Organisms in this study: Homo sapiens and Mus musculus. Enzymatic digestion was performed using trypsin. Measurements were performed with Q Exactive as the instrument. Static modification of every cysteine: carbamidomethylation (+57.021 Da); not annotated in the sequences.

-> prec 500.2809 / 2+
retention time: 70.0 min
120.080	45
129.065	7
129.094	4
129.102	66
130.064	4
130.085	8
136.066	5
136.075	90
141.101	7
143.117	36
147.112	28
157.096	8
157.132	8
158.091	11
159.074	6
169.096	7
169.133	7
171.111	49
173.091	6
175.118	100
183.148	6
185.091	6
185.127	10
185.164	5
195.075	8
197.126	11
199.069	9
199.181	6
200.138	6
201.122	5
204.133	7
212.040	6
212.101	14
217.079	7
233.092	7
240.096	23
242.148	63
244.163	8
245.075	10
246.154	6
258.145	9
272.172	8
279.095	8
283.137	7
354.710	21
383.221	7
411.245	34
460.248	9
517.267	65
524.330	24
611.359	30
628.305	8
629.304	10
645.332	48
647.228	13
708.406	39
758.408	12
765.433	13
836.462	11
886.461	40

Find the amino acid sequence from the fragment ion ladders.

Precursor m/z = 500.2809, charge = 2+, neutral mass = 998.547 Da.

In the y series, reading runs from the C-terminus and begins at water plus a proton (19.018):
y1 175.118: +156.100 = R
y(n) 460.248: +285.130 = a mass that would fit E + R, or V + W
y(n) 517.267: +57.019 = G
y(n) 645.332: +128.065 = Q
y(n) 758.408: +113.076 = L/I
y(n) 886.461: +128.053 = a mass that would fit Q, or A + G
Gap between the last y ion and the whole peptide (MH+): 113.09 = L/I

b ladder as read from the N-terminus, with a proton (1.007) as the base:
b2 171.111: +170.104 = a mass that would fit A + V, or G + L/I
b3 242.148: +71.037 = A

Between the cleavages of b 171.111 and y 886.461, by the precursor mass: 57.01 = G

These singly charged ions give only part of the sequence: LGALQG[285.130]R. L is written for L/I.

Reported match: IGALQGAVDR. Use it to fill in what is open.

AVD accounts for the 285.130 gap (calc. 285.132).
Calculated mass 998.551 Da; observed 998.547 Da.

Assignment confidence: 99%
Peaks accounted for: y1 = 175.118, y4 = 460.248, y5 = 517.267, y6 = 645.332, y7 = 758.408, y9 = 886.461, b2 = 171.111, b3 = 242.148, y1-NH3 = 158.091, y6-NH3 = 628.305, a2 = 143.117, int(GA) = 129.065, int(AL-CO) = 157.132, int(AL) = 185.127
Probable second peptide in the scan: QEYDEAGPSIVHR/3 at m/z 500.91, with y3 = 411.245, y4 = 524.330, y5 = 611.359, y6 = 708.406, y7 = 765.433, y8 = 836.462